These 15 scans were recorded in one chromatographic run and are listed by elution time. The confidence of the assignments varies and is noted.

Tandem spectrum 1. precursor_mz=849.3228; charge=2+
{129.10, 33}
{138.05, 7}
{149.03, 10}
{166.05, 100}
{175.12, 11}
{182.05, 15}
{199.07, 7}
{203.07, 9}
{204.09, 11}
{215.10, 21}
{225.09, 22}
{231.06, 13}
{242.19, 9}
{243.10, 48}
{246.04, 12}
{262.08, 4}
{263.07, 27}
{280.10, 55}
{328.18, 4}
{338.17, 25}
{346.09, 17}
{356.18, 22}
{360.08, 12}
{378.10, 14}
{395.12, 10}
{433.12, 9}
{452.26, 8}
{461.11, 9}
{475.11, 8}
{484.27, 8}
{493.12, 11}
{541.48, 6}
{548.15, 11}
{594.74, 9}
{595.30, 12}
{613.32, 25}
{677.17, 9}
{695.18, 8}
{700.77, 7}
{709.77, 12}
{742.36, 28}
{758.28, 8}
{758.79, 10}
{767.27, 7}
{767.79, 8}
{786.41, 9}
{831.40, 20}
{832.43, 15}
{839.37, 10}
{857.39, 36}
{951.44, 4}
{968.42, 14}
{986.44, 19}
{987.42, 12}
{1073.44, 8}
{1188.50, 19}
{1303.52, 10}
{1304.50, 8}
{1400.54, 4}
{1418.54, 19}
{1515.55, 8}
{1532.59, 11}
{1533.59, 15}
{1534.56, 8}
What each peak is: 166.05 (y1), 280.10 (y2), 243.10 (b2), 857.39 (b7), 742.36 (b6), 263.07 (y2-NH3), 338.17 (b3-H2O), 613.32 (b5), 225.09 (b2-H2O), 356.18 (b3), 215.10 (a2), 1188.50 (b10), 1418.54 (b12), 986.44 (b8), 346.09 (internal-DDD), 1533.59 (b13 13C), 378.10 (y3-NH3), 968.42 (b8-H2O), 231.06 (internal-DD), 595.30 (b5-H2O), 709.77 (b12++), 1532.59 (b13), 493.12 (y4-NH3), 1303.52 (b11), 395.12 (y3), 758.79 (b13-NH3++ 13C), 839.37 (b7-H2O), 242.19 (internal-LK), 203.07 (internal-SD), 594.74 (b10++), 433.12 (internal-SDDD), 484.27 (b4), 695.18 (y6-NH3), 1515.55 (b13-NH3), 758.28 (b13-NH3++), 700.77 (b12-H2O++), 1400.54 (b12-H2O), 262.08 (y2-H2O), 328.18 (a3)
Leading candidate: (+26)-ESLKEEDESDDDNM(ox), 70%

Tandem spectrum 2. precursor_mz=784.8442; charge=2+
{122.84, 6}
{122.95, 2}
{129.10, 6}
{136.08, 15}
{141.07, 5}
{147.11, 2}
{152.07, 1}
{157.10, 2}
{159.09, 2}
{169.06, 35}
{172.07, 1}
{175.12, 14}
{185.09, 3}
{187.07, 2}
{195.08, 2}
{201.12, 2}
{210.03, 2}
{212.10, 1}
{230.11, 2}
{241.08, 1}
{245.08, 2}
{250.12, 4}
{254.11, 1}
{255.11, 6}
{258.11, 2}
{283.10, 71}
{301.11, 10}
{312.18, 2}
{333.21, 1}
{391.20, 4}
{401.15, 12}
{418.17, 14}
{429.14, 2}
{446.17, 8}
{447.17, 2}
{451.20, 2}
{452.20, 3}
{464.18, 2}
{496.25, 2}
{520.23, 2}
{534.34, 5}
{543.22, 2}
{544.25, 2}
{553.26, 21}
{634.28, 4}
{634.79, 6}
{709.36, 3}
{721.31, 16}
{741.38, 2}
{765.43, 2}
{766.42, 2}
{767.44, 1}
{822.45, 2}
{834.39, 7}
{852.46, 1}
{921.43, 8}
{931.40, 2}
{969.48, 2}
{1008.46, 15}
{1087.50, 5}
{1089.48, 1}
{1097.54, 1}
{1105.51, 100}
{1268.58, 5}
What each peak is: 1105.51 (y10), 283.10 (b3-H2O), 169.06 (b2-H2O), 553.26 (y10++), 721.31 (y6), 136.08 (immonium Y), 1008.46 (y9), 175.12 (y1), 301.11 (b3), 446.17 (b4-H2O), 921.43 (y8), 834.39 (y7), 634.79 (y11++), 1087.50 (y10-H2O), 1268.58 (y11), 391.20 (y3), 634.28 (y5), 185.09 (internal-PS), 464.18 (b4), 157.10 (internal-PS-CO), 187.07 (b2), 520.23 (y4), 544.25 (y10-H2O++), 543.22 (b5-H2O), 201.12 (internal-SL), 172.07 (internal-GN)
Leading candidate: (ac)-SGNYPSSLSNETDR, 75%

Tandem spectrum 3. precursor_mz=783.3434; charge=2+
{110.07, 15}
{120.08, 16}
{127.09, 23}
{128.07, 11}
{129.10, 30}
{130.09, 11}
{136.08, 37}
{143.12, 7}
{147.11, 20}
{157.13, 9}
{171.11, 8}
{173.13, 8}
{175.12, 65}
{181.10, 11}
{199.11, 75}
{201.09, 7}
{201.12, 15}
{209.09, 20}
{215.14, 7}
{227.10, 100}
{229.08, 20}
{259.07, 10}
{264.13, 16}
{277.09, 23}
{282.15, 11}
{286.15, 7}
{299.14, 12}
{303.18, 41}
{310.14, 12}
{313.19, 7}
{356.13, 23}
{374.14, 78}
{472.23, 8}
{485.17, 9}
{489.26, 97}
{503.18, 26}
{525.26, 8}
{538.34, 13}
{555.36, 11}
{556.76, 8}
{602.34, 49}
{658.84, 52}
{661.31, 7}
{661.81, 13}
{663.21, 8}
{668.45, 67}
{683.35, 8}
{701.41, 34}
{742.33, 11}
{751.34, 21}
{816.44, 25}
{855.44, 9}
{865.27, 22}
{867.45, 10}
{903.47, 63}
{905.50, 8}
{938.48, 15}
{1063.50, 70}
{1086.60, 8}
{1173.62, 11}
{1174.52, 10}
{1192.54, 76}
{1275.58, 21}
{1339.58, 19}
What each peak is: 227.10 (b2), 489.26 (y3), 374.14 (b3), 1192.54 (y9), 199.11 (a2), 1063.50 (y8), 175.12 (y1), 903.47 (y7), 602.34 (y4), 303.18 (y2), 701.41 (y5), 503.18 (b4), 816.44 (y6), 277.09 (internal-M(ox)E), 356.13 (b3-H2O), 865.27 (b7), 1275.58 (y10-CH4SO), 751.34 (prec-CH4SO++), 209.09 (b2-H2O), 1339.58 (y10), 310.14 (b3-CH4SO), 128.07 (a1), 1174.52 (y9-H2O), 259.07 (internal-M(ox)E-H2O), 485.17 (b4-H2O), 472.23 (y3-NH3), 663.21 (b5), 286.15 (y2-NH3)
Leading candidate: (+26)-EAM(ox)EC(cam)SDVIWQR, 85%
Error: +4.6 ppm
Cleavages seen: 10 of 11
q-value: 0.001
Protein's organism: Homo sapiens

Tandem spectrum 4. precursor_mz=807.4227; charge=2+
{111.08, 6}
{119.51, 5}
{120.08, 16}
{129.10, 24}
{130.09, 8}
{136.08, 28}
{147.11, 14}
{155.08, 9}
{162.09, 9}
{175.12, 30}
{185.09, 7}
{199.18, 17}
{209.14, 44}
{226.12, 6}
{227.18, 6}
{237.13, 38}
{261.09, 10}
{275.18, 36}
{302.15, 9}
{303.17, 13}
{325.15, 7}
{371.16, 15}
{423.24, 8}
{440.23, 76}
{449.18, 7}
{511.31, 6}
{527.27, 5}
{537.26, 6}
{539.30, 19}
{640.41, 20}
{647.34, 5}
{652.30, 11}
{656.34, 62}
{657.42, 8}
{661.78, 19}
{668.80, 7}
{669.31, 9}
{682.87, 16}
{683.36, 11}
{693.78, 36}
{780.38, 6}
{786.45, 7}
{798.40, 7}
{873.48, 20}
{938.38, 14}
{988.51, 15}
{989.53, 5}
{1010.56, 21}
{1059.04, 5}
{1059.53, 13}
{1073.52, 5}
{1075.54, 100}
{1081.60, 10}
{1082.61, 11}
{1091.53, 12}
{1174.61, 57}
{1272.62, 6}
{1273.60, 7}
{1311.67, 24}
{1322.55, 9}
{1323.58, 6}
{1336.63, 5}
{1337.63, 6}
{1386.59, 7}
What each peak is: 1075.54 (y10), 440.23 (b3), 656.34 (y12++), 1174.61 (y11), 209.14 (internal-HV-CO), 237.13 (internal-HV), 275.18 (a2), 175.12 (y1), 136.08 (immonium Y), 1311.67 (y12), 873.48 (y8), 539.30 (b4), 988.51 (y9), 303.17 (b2), 786.45 (y7)
Leading candidate: (+26)-LYHVSDSEGNLVVR, 85%
Error: +6.1 ppm
Cleavages seen: 7 of 13
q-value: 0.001
Protein's organism: Homo sapiens

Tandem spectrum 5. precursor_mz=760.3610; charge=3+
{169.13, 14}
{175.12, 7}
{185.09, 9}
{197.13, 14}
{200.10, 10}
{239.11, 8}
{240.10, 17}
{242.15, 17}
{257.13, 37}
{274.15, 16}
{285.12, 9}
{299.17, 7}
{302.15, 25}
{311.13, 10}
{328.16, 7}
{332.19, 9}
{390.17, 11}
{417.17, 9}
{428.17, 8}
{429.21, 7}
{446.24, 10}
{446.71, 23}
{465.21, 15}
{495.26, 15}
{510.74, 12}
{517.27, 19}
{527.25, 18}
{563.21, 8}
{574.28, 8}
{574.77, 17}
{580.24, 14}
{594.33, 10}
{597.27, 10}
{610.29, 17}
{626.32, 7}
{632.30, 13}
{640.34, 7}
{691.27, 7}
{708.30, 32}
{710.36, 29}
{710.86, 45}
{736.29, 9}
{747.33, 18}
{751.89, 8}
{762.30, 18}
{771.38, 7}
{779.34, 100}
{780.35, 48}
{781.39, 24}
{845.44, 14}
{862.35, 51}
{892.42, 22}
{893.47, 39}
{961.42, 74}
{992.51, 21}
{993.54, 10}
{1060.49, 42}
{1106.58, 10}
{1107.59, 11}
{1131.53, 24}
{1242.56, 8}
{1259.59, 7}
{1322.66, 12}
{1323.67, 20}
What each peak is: 779.34 (b6), 961.42 (y9), 862.35 (y8), 1060.49 (y10), 257.13 (internal-QQ), 708.30 (b5), 302.15 (b2), 1131.53 (y11), 892.42 (b7), 517.27 (y5), 762.30 (b6-NH3), 747.33 (y7), 242.15 (internal-LQ), 274.15 (a2), 465.21 (b3), 580.24 (b4), 632.30 (y6), 446.24 (y4), 200.10 (internal-QA), 285.12 (b2-NH3), 332.19 (y3), 563.21 (b4-NH3), 1242.56 (y12-NH3), 1259.59 (y12), 429.21 (y4-NH3), 691.27 (b5-NH3), 299.17 (internal-QAV), 328.16 (internal-QQA)
Leading candidate: (+26)-QFYDQALQQAVVDDDANNAK, 85%
Error: +4.8 ppm
Cleavages seen: 16 of 19
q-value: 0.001
Protein's organism: Homo sapiens

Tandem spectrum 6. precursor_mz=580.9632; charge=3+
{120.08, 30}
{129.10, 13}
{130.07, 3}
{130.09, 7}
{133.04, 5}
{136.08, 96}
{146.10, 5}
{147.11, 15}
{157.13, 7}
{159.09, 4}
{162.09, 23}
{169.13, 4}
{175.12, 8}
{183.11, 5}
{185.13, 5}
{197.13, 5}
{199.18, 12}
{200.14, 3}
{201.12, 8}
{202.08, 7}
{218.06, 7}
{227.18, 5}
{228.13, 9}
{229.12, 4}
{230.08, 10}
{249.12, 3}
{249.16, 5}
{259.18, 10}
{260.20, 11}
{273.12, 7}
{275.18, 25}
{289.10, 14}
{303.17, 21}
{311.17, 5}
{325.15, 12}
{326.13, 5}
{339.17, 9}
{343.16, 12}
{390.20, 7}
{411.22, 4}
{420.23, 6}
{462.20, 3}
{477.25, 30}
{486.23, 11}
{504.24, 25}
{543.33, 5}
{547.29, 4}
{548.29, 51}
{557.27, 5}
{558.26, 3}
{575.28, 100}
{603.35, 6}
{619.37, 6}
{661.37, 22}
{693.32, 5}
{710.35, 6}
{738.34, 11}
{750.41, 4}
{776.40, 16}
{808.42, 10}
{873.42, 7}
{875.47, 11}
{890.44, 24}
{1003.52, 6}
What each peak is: 575.28 (b5), 136.08 (immonium Y), 548.29 (y5), 477.25 (y4), 504.24 (b4), 275.18 (a2), 890.44 (y8), 661.37 (y6), 303.17 (b2), 776.40 (y7), 147.11 (y1), 289.10 (internal-AGC(cam)), 129.10 (y1-H2O), 343.16 (internal-LND), 486.23 (b4-H2O), 260.20 (y2), 738.34 (b6), 230.08 (internal-ND), 228.13 (internal-LN), 201.12 (internal-DL-CO), 157.13 (internal-LA-CO), 273.12 (internal-SNA), 390.20 (b3), 218.06 (internal-GC(cam)), 202.08 (internal-SN), 873.42 (y8-NH3), 130.09 (y1-NH3), 710.35 (a6), 1003.52 (y9), 420.23 (y3), 557.27 (b5-H2O), 185.13 (internal-LA), 133.04 (immonium C(cam)), 547.29 (a5), 229.12 (internal-DL), 200.14 (internal-LN-CO), 558.26 (b5-NH3)
Leading candidate: (+26)-LYSNAYLNDLAGC(cam)IK, 85%
Error: +7.2 ppm
Cleavages seen: 13 of 14
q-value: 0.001
Protein's organism: Homo sapiens

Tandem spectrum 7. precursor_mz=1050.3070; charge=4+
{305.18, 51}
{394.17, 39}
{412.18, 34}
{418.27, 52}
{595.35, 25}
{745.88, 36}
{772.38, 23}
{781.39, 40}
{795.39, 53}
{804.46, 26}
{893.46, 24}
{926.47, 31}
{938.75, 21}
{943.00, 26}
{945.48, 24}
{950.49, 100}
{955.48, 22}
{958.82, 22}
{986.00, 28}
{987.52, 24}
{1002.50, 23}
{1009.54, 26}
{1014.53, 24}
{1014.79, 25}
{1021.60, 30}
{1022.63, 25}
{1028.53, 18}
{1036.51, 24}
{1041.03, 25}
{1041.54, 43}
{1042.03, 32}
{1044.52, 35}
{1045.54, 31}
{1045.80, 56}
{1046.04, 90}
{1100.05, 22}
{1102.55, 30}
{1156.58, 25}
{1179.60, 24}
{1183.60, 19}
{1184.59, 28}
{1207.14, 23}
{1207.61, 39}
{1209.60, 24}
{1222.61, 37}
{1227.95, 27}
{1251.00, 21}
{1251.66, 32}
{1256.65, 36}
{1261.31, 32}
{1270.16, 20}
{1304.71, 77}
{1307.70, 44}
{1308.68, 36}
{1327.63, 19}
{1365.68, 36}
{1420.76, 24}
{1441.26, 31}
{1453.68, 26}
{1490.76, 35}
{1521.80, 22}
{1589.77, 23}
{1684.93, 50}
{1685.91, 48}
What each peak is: 1046.04 (prec-NH3++++ 13C), 1304.71 (y24++), 1045.80 (prec-NH3++++), 795.39 (b15++), 418.27 (y4), 305.18 (y3), 1307.70 (y12), 1256.65 (y34+++), 1365.68 (b13), 412.18 (b5-H2O), 926.47 (b26+++), 1045.54 (prec-H2O++++), 1420.76 (y13), 893.46 (b17++), 1589.77 (b15), 1521.80 (y28-H2O++), 1270.16 (b24++)
Leading candidate: SGPSTPHVNFLLDSHPVSPEVIVEHTLNQNGYTLVITGK isolated at M+1, 50% or SGPSTPHVNFLLDSHPVSPEVIVEHTLNQN(deam)GYTLVITGK, 5%

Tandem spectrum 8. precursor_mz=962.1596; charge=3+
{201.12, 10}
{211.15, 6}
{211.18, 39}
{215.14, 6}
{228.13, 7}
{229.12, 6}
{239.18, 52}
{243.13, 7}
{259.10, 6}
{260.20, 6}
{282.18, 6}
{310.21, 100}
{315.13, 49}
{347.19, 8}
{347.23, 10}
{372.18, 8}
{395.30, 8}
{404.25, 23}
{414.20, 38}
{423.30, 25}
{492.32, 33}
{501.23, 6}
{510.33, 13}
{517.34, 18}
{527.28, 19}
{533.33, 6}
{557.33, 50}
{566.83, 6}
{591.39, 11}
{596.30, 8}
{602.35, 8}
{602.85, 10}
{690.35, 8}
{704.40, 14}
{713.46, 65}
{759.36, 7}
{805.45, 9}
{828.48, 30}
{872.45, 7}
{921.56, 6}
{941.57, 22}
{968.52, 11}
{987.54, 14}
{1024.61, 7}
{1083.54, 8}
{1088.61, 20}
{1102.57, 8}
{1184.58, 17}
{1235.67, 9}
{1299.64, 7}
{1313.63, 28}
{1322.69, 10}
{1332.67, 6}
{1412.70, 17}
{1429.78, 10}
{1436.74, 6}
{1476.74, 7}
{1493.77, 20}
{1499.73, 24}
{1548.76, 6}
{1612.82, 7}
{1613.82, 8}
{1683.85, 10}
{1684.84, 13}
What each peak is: 310.21 (internal-PVL), 713.46 (y7), 315.13 (b3), 414.20 (b4), 828.48 (y8), 404.25 (y4), 941.57 (y9), 1493.77 (y14), 1088.61 (y10), 527.28 (b5), 517.34 (y5), 347.23 (y3), 1322.69 (y12), 1429.78 (y14-CH4SO), 1235.67 (y11), 690.35 (b6), 1476.74 (y14-NH3), 759.36 (b7-H2O), 872.45 (b8-H2O), 1436.74 (y13), 260.20 (y2), 259.10 (internal-SGN)
Leading candidate: NAEVLYSIESGNIGNSFM(ox)IDPVLGSIK isolated at M+1, 90% or NAEVLYSIESGN(deam)IGNSFM(ox)IDPVLGSIK, 10%
Elemental formula: C127H203N31O43S
Cleavages seen: 16 of 26
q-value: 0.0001
Protein's organism: Homo sapiens

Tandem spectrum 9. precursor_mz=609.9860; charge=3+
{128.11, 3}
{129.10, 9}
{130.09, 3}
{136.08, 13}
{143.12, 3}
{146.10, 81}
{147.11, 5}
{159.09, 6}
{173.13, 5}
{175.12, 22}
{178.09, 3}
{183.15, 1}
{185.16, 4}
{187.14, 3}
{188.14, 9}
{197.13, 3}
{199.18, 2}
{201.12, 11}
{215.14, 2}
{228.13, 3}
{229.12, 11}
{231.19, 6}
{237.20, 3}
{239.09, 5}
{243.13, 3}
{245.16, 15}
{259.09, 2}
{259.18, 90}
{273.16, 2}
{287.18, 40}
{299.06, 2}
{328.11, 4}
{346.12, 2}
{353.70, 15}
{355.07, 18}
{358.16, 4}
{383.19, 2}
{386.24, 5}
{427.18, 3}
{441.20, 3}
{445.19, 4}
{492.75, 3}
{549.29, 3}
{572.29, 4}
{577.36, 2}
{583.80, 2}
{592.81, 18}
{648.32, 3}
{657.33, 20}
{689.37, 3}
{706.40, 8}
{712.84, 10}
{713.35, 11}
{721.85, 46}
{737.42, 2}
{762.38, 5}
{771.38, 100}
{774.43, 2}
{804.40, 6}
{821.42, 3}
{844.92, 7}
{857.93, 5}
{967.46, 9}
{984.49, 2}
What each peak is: 771.38 (y12++), 259.18 (a2), 721.85 (y11++), 287.18 (b2), 175.12 (y1), 657.33 (y10++), 592.81 (y9++), 353.70 (y5++), 136.08 (immonium Y), 713.35 (b6-H2O), 229.12 (internal-VE), 201.12 (internal-SI), 712.84 (y11-H2O++), 967.46 (y7-NH3), 706.40 (y5), 844.92 (y13++), 804.40 (y6-NH3), 386.24 (b3), 762.38 (y12-H2O++), 173.13 (internal-SI-CO), 358.16 (internal-VEE), 445.19 (internal-VEES), 328.11 (internal-EES-H2O), 549.29 (y8++), 492.75 (y7++), 648.32 (y10-H2O++), 689.37 (y5-NH3), 821.42 (y6), 984.49 (y7), 577.36 (y4), 346.12 (internal-EES), 583.80 (y9-H2O++), 259.09 (internal-EE)
Leading candidate: (+26)-IFVEESIYDEFVRR, 80%

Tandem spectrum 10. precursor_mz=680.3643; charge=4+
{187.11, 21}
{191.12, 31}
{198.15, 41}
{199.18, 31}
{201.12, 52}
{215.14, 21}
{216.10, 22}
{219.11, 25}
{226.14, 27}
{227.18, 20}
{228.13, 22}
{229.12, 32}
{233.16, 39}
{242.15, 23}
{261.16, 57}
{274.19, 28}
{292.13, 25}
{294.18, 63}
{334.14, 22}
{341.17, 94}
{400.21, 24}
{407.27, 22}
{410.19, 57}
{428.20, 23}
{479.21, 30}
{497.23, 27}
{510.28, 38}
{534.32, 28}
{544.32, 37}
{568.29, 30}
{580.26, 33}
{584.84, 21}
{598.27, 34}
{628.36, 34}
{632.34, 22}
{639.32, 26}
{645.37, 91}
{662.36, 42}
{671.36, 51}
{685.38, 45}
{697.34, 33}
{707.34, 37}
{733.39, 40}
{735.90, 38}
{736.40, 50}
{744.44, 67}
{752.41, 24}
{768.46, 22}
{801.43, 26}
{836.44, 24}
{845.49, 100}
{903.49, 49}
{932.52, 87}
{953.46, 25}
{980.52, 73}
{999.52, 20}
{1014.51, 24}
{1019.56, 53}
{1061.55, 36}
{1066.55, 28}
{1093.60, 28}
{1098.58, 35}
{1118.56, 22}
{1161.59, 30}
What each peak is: 201.12 (y4-NH3++), 707.34 (y6), 1066.55 (y20-NH3++), 639.32 (b6), 292.13 (b3), 752.41 (b7), 1118.56 (y11)
Leading candidate: AGYLYALLYLNTEIGPGTVC(cam)ESAIK isolated at M+2, 55%

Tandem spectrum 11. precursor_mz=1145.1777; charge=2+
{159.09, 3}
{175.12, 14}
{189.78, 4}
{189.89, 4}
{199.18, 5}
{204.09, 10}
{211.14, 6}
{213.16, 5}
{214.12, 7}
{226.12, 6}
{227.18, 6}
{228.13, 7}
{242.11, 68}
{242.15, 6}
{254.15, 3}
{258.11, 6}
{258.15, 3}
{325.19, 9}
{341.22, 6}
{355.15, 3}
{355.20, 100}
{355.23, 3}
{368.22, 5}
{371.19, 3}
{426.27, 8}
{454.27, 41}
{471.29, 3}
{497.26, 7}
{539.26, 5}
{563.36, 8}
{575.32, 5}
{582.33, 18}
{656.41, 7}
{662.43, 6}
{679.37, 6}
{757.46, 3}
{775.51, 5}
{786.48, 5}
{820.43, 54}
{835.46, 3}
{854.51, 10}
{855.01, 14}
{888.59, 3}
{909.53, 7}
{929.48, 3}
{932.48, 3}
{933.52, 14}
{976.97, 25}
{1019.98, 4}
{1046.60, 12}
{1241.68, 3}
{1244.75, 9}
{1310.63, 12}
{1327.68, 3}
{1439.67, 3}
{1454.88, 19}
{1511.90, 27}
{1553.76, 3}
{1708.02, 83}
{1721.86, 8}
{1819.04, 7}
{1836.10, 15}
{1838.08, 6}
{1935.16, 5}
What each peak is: 355.20 (b3), 1708.02 (y17), 242.11 (b2), 820.43 (y8), 454.27 (b4), 1511.90 (y15), 1454.88 (y14), 582.33 (b5), 855.01 (y17++ 13C), 175.12 (y1), 933.52 (y9), 1046.60 (y10), 854.51 (y17++), 325.19 (internal-VQP), 1244.75 (y12), 563.36 (internal-PVGPLV), 426.27 (a4), 909.53 (y18-H2O++), 228.13 (internal-VQ), 214.12 (a2), 1819.04 (y18-NH3), 227.18 (internal-LL), 211.14 (internal-PL), 242.15 (internal-QL), 226.12 (internal-QP), 341.22 (internal-QLV), 539.26 (y5), 199.18 (internal-LL-CO), 1935.16 (y19), 213.16 (internal-LV), 254.15 (internal-PVG), 835.46 (b8)
Leading candidate: (+26)-SQLVQPVGPLVVLLPLAGGYSR, 90%
Error: +6.6 ppm
Cleavages seen: 12 of 21
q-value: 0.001
Protein's organism: Homo sapiens

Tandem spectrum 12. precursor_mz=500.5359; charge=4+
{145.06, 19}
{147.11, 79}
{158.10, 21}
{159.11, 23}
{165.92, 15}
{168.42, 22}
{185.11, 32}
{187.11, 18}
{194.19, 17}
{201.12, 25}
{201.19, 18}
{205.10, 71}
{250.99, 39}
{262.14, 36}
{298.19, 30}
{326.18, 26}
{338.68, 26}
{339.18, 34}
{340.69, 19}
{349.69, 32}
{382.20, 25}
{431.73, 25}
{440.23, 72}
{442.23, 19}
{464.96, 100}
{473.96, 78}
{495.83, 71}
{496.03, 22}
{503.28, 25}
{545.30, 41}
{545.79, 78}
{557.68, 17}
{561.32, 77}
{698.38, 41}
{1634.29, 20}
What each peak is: 147.11 (y1), 561.32 (y5), 440.23 (b3), 698.38 (y6), 545.30 (b9++), 262.14 (y2), 349.69 (y6++), 298.19 (a2), 326.18 (b2), 338.68 (b5++), 382.20 (b6++), 201.12 (internal-SL), 431.73 (b7++), 159.11 (internal-SV-CO), 496.03 (prec-H2O++++), 340.69 (y6-H2O++), 187.11 (internal-SV)
Leading candidate: (+26)-IWNVHSVLNVLHSLVDK, 90%
Error: +4.7 ppm
Cleavages seen: 10 of 16
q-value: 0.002
Protein's organism: Homo sapiens

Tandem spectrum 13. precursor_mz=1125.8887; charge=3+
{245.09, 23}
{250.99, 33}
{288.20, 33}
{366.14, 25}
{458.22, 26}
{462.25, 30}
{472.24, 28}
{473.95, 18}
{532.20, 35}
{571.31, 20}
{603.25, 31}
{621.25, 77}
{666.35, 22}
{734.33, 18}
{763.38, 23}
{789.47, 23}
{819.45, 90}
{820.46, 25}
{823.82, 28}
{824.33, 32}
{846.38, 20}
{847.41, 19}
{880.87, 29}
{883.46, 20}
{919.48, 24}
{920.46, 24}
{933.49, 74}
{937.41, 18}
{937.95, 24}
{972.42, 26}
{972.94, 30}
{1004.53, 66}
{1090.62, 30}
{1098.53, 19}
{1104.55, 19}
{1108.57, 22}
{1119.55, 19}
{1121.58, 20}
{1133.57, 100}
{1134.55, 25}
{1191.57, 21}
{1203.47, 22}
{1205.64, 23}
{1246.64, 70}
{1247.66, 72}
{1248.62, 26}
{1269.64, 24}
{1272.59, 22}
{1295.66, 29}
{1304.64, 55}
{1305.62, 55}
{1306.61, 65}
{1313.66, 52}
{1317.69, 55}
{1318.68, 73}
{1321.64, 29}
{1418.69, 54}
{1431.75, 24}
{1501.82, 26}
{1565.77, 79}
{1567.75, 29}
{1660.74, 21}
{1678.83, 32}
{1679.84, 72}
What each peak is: 1133.57 (y9), 819.45 (y6), 933.49 (y7), 1246.64 (y10), 1004.53 (y8), 1317.69 (y11), 462.25 (y3), 823.82 (b17++), 972.42 (b20++), 1501.82 (y13), 1203.47 (b12), 1119.55 (prec-NH3+++)
Leading candidate: C(cam)TDNHTGTSASAPM(ox)AAGIIALALEANPFLTWR isolated at M+2, 85%
Elemental formula: C146H229N41O47S2
Cleavages seen: 11 of 31
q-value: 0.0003
Protein's organism: Homo sapiens

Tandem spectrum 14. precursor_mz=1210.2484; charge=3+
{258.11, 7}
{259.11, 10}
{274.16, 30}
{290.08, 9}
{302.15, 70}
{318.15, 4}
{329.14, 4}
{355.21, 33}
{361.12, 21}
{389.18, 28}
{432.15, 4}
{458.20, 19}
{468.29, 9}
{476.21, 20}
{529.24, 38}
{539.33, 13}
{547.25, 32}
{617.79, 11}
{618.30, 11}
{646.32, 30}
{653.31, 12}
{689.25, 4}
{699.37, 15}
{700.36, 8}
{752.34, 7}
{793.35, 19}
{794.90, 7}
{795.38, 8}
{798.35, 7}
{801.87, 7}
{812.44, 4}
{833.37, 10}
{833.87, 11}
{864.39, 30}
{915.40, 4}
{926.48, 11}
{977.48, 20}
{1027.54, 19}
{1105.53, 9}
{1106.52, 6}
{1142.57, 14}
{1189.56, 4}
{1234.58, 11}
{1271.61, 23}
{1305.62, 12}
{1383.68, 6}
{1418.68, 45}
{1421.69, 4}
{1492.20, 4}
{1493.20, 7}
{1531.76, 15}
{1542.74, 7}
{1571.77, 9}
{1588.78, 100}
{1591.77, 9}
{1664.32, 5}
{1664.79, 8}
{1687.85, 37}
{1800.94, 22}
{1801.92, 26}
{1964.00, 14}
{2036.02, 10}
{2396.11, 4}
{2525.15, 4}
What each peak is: 1588.78 (y14), 302.15 (b2), 1418.68 (y12), 529.24 (b5-H2O), 1687.85 (y15), 355.21 (y3), 547.25 (b5), 274.16 (a2), 646.32 (b6), 864.39 (b8), 389.18 (b3), 1271.61 (y11), 1800.94 (y16), 361.12 (internal-EAC(cam)), 476.21 (b4), 977.48 (b9), 793.35 (b7), 458.20 (b4-H2O), 1027.54 (y9), 699.37 (y6), 1531.76 (y13), 1964.00 (y17), 1142.57 (y10), 539.33 (y5), 1305.62 (b12), 1234.58 (b11), 926.48 (y8), 1571.77 (y14-NH3), 290.08 (internal-C(cam)E), 1105.53 (b10), 468.29 (y4), 258.11 (internal-QE), 794.90 (y14++), 318.15 (internal-AVM(ox)), 1189.56 (y21-NH3++), 432.15 (internal-AC(cam)EA), 1492.20 (y26++), 812.44 (y7), 329.14 (internal-QEA)
Leading candidate: (+26)-FQSSAVM(ox)ALQEAC(cam)EAYLVGLFEDTNLC(cam)AIHAK, 90%
Error: +5.1 ppm
Cleavages seen: 26 of 31
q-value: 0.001
Protein's organism: Homo sapiens

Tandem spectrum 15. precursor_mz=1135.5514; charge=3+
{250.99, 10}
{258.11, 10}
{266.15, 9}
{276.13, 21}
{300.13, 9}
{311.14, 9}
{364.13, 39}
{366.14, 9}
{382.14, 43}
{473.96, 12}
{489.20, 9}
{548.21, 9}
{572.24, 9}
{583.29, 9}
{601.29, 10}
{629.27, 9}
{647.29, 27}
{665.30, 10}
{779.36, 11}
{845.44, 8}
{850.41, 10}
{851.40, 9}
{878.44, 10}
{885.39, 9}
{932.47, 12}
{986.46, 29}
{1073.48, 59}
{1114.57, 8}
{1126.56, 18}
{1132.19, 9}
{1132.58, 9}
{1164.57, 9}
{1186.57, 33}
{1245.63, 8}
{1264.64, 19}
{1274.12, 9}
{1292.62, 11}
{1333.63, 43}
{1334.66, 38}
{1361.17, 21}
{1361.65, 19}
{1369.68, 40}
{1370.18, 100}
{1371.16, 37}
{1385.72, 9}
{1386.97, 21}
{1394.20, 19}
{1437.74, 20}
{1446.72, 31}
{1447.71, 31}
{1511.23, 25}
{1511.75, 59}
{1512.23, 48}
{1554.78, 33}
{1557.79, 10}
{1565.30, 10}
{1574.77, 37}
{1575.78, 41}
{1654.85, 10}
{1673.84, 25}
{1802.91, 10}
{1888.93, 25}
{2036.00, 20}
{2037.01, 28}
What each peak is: 1370.18 (y23++ 13C), 1073.48 (y9), 1333.63 (y11), 382.14 (b3), 1575.78 (y27-H2O++), 1369.68 (y23++), 364.13 (b3-H2O), 1574.77 (y13), 1186.57 (y10), 1447.71 (y12 13C), 1446.72 (y12), 986.46 (y8), 2037.01 (y17 13C), 647.29 (b6-H2O), 1511.23 (y26++), 1673.84 (y14), 1888.93 (y16), 1361.17 (y23-NH3++), 2036.00 (y17), 665.30 (b6), 548.21 (b5-H2O), 885.39 (y7), 489.20 (internal-PDFE)
Leading candidate: FSM(ox)PSVPDFETLFSQVQLFISTC(cam)NGEHIR isolated at M+2, 90%
Elemental formula: C152H228N38O47S2
Cleavages seen: 12 of 28
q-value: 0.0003
Protein's organism: Homo sapiens

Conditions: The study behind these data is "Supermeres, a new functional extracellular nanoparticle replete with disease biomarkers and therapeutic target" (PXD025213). In terms of species, the sample is from Homo sapiens. Protease for the digest: trypsin. For these measurements the instrument was Q Exactive Plus and fragmentation was done by HCD.